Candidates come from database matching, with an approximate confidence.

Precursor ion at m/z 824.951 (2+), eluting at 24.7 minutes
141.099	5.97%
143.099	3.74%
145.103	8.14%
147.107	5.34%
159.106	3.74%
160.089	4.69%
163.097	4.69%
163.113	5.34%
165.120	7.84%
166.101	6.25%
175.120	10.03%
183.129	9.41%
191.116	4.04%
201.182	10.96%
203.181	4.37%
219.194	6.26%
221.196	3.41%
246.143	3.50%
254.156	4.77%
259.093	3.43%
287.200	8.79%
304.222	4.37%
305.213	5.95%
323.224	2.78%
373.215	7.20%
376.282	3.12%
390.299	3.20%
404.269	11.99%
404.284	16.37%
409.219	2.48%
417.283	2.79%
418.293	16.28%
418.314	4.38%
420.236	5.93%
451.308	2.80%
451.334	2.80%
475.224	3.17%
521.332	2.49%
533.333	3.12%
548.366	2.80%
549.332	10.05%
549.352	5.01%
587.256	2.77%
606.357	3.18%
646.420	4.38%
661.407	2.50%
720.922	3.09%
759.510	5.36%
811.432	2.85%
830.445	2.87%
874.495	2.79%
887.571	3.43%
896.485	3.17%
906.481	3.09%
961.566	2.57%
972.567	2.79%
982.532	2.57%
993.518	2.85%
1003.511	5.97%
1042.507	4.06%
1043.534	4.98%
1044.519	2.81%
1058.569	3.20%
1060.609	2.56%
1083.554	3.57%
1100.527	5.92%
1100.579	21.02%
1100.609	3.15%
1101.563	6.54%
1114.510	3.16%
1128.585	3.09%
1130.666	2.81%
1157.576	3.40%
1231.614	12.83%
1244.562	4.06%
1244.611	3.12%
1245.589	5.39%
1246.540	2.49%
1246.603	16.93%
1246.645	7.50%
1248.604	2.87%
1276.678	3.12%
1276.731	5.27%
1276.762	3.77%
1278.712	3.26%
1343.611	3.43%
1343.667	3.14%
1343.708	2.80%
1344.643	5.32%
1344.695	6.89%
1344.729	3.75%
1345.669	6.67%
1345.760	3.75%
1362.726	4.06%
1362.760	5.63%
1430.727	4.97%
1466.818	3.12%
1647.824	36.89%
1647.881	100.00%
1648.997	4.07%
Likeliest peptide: [iTRAQ8plex]-LMPPPSAIEYAR, 90%
PTMs: an iTRAQ 8-plex tag on the N-terminus
Share of listed intensity explained: 15%
Backbone bonds with an ion: 6 of 11
Protein match: histone acetyltransferase (Ahy_A03g011405, A0A445DQM7)
Residues: 338-349
Taxon: Arachis hypogaea
Stretches of unproven order: P5-E9, Y10-A11
Interpreted peaks: 175.120 = y1, 409.219 = y3, 906.481 = y8, 1003.511 = y9, 1100.579 = y10, 1231.614 = y11, 418.293 = b1, 549.332 = b2, 1083.554 = y10-NH3, 390.299 = a1, 521.332 = a2, 305.213 = whole tag

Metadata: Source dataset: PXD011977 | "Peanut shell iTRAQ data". The sample derives from Arachis hypogaea. Recorded for this sample: run type: fraction series; material: shell; extract: high-pH reversed-phase peptide fraction; itraq channels: mixed treatment conditions. enzyme=trypsin. MS/MS acquired on TripleTOF 5600.